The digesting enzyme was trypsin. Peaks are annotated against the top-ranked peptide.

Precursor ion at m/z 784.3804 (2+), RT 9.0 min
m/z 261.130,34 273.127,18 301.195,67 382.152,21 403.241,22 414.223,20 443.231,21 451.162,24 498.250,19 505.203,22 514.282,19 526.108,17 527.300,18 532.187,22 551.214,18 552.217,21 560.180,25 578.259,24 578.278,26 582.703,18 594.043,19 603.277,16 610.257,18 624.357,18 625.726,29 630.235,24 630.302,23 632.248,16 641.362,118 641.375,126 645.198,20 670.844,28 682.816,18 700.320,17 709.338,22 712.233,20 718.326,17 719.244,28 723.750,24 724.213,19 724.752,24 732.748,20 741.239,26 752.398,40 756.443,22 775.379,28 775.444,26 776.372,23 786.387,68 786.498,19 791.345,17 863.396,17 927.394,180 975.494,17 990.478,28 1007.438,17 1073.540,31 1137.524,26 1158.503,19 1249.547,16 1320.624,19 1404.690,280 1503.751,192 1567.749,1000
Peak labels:
mz,ion
641.36,y6
990.48,y9
1137.52,y10
1404.69,y13
578.26,b5
927.39,b8
682.82,b12 2+
443.23,y8-H2O 2+
863.40,b8-CH4SO
1249.55,b11-H2O
775.38,prec-H2O 2+
1567.75,prec
Top candidate: YPGIM(+15.99)SFDPDKPGK, high
Modified residues: oxidation on M5 | Elemental formula: C71H106N16O22S | Precursor mass error: +4.7 ppm | Explained intensity: 54% | Backbone bonds with an ion: 5 of 13 | Order not shown by the fragments: P2-I4, S6-D8, P9-P12, G13-K14